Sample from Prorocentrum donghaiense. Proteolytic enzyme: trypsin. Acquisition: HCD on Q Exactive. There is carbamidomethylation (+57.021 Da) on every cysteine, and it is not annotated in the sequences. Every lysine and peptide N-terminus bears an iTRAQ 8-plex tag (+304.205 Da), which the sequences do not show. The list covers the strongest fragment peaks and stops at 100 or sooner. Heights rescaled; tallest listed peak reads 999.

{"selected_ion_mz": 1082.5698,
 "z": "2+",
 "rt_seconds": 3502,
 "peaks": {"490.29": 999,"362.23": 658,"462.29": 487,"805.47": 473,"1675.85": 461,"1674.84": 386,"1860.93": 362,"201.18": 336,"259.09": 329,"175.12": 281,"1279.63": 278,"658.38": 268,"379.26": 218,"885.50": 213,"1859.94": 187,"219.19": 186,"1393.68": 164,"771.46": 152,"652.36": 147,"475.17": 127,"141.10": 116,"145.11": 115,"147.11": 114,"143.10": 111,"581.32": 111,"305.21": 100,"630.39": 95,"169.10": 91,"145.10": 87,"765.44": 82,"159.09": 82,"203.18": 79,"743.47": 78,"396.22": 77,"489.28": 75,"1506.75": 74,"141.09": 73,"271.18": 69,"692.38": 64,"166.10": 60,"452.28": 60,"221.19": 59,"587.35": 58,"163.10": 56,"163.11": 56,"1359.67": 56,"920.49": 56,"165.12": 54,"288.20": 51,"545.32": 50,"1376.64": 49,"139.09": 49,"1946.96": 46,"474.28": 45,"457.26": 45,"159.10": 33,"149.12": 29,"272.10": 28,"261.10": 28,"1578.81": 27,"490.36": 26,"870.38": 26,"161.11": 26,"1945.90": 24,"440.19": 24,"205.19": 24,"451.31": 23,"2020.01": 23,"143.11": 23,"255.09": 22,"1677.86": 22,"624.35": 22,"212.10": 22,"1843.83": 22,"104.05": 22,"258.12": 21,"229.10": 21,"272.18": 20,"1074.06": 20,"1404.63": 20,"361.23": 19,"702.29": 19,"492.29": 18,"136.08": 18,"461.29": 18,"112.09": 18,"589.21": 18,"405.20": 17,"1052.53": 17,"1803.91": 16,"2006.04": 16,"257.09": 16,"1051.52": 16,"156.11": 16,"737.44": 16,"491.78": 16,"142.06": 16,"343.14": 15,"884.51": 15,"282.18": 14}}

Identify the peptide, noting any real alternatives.
GQPAINPMMDIFAWIR
Estimated probability: 99%

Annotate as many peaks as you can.
- 104.05: imm. M
- 112.09: imm. R-NH3
- 141.10: int PA-CO
- 159.09: imm. W
- 169.10: int PA
- 175.12: y1
- 212.10: int NP
- 229.10: int PM
- 258.12: int AW
- 271.18: y2-NH3
- 282.18: int PAI
- 288.20: y2
- 305.21: intact tag
- 343.14: int NPM
- 362.23: b1
- 396.22: int PAIN
- 457.26: y3-NH3
- 462.29: a2
- 474.28: y3
- 475.17: int PMMD
- 490.29: b2
- 545.32: y4
- 587.35: b3
- 630.39: a4
- 658.38: b4
- 692.38: y5
- 743.47: a5
- 771.46: b5
- 805.47: y6
- 885.50: b6
- 920.49: y7
- 1051.52: y8
- 1052.53: y8 iso1
- 1074.06: precursor-NH3²⁺
- 1279.63: y10
- 1359.67: b10
- 1376.64: y11-NH3
- 1393.68: y11
- 1506.75: y12
- 1674.84: y14
- 1675.85: y14 iso1
- 1859.94: b14-NH3
- 1860.93: b14-NH3 iso1